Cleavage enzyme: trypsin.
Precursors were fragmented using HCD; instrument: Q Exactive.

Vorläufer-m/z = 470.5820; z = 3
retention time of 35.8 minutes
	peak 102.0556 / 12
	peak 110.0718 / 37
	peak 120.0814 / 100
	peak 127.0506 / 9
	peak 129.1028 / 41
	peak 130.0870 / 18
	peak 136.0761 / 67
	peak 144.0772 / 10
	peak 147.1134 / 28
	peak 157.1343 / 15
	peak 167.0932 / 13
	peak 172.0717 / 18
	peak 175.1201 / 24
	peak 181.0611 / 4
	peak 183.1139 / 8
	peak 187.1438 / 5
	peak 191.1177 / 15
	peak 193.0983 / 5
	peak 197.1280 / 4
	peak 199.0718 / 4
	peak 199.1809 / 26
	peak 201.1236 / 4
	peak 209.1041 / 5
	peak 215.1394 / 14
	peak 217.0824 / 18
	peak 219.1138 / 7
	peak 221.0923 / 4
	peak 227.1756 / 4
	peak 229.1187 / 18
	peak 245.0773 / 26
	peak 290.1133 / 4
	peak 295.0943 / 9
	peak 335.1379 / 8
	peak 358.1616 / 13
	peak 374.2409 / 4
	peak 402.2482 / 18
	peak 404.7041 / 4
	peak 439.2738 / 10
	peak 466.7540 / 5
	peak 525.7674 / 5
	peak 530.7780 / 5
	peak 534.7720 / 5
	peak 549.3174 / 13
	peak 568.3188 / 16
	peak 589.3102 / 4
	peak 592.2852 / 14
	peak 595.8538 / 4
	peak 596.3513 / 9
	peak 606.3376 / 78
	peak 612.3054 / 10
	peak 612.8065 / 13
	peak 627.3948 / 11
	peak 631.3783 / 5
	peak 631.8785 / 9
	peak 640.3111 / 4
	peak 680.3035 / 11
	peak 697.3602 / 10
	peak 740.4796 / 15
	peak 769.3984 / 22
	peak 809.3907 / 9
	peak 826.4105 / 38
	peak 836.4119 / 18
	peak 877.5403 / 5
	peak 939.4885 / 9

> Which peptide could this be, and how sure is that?
ILDEIEEH[Carbamidomethyl]NIK (confidence 0.90)

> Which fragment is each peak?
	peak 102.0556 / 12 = E immonium
	peak 110.0718 / 37 = H immonium
	peak 120.0814 / 100 = n/a
	peak 127.0506 / 9 = n/a
	peak 129.1028 / 41 = y1-H2O
	peak 130.0870 / 18 = y1-NH3
	peak 136.0761 / 67 = n/a
	peak 144.0772 / 10 = n/a
	peak 147.1134 / 28 = y1
	peak 157.1343 / 15 = n/a
	peak 167.0932 / 13 = n/a
	peak 172.0717 / 18 = n/a
	peak 175.1201 / 24 = n/a
	peak 181.0611 / 4 = n/a
	peak 183.1139 / 8 = n/a
	peak 187.1438 / 5 = n/a
	peak 191.1177 / 15 = n/a
	peak 193.0983 / 5 = n/a
	peak 197.1280 / 4 = n/a
	peak 199.0718 / 4 = n/a
	peak 199.1809 / 26 = a2
	peak 201.1236 / 4 = n/a
	peak 209.1041 / 5 = n/a
	peak 215.1394 / 14 = n/a
	peak 217.0824 / 18 = n/a
	peak 219.1138 / 7 = n/a
	peak 221.0923 / 4 = n/a
	peak 227.1756 / 4 = b2
	peak 229.1187 / 18 = n/a
	peak 245.0773 / 26 = n/a
	peak 290.1133 / 4 = n/a
	peak 295.0943 / 9 = n/a
	peak 335.1379 / 8 = n/a
	peak 358.1616 / 13 = internal LDE
	peak 374.2409 / 4 = y3
	peak 402.2482 / 18 = n/a
	peak 404.7041 / 4 = y6-H2O++
	peak 439.2738 / 10 = n/a
	peak 466.7540 / 5 = n/a
	peak 525.7674 / 5 = y8-H2O++
	peak 530.7780 / 5 = n/a
	peak 534.7720 / 5 = y8++
	peak 549.3174 / 13 = n/a
	peak 568.3188 / 16 = y4
	peak 589.3102 / 4 = n/a
	peak 592.2852 / 14 = y9++
	peak 595.8538 / 4 = n/a
	peak 596.3513 / 9 = n/a
	peak 606.3376 / 78 = n/a
	peak 612.3054 / 10 = n/a
	peak 612.8065 / 13 = n/a
	peak 627.3948 / 11 = n/a
	peak 631.3783 / 5 = n/a
	peak 631.8785 / 9 = n/a
	peak 640.3111 / 4 = y10-NH3++
	peak 680.3035 / 11 = n/a
	peak 697.3602 / 10 = y5
	peak 740.4796 / 15 = n/a
	peak 769.3984 / 22 = n/a
	peak 809.3907 / 9 = y6-NH3
	peak 826.4105 / 38 = y6
	peak 836.4119 / 18 = n/a
	peak 877.5403 / 5 = n/a
	peak 939.4885 / 9 = y7

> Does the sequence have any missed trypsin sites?
Missed cleavages: none.

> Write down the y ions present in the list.
y1, y3, y4, y5, y6, y7, y8 and y9.